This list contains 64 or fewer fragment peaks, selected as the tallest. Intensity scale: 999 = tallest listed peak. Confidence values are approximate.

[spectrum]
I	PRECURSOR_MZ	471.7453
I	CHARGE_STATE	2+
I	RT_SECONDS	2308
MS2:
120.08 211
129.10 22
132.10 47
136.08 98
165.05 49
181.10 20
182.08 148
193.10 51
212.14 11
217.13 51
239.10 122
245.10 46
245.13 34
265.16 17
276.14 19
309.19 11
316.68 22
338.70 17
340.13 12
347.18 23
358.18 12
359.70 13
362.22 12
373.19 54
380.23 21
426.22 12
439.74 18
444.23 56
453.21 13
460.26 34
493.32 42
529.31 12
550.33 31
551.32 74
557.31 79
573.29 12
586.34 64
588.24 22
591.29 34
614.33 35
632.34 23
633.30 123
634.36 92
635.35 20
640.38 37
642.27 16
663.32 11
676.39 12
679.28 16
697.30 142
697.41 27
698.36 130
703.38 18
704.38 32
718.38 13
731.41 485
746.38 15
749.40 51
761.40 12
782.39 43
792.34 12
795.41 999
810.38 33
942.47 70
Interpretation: FPM[Oxidation]KALGY
Reliability: 99%
Calculated monoisotopic mass: 941.4681 Da
Matched intensity: 66%
Backbone bonds with an ion: 6 of 7
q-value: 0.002
Protein match: Dynamin-like GTPase OPA1, mitochondrial (OPA1, O60313)
Residues the ladder does not order: K4-A5
Annotated peaks: 136.08 [immonium Y], 182.08 [y1], 217.13 [a2], 239.10 [y2], 245.10 [internal-PM[Oxidation]], 245.13 [b2], 276.14 [internal-M[Oxidation]K], 347.18 [internal-M[Oxidation]KA], 373.19 [internal-PM[Oxidation]K], 439.74 [p-CH4SO^2], 444.23 [internal-PM[Oxidation]KA], 460.26 [internal-M[Oxidation]KAL], 551.32 [y5], 557.31 [internal-PM[Oxidation]KAL], 573.29 [b5-H2O], 591.29 [b5], 614.33 [internal-PM[Oxidation]KALG], 640.38 [b6-CH4SO], 697.41 [b7-CH4SO], 698.36 [y6], 704.38 [b6], 731.41 [y7-CH4SO], 761.40 [b7], 795.41 [y7], 942.47 [p]

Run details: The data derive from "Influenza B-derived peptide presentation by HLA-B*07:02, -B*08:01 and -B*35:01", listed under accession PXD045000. Sampled organism(s): Homo sapiens. The study identifies influenza B virus peptides presented by HLA-B*07:02, -B*08:01 and -B*35:01, using C1R B-lymphoblastoid cells transfected with each allele, infected with influenza B or left uninfected, and profiling HLA class I immunopeptidomes. This deposit holds the uninfected C1R.B*07:02 and C1R.B*35:01 samples, each split into 9 peptide fraction pools. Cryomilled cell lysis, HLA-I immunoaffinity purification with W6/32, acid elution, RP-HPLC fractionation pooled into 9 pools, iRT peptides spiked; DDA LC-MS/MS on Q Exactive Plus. Sample conditions: strain: C1R.B*35:01; material: B-lymphoblastoid cells; genotype: transfected with HLA-B*35:01; treatment: uninfected; extract: HLA class I peptides immunopurified with W6/32 antibody; fraction: pool 1. Which protease was used? None; the peptides were measured undigested.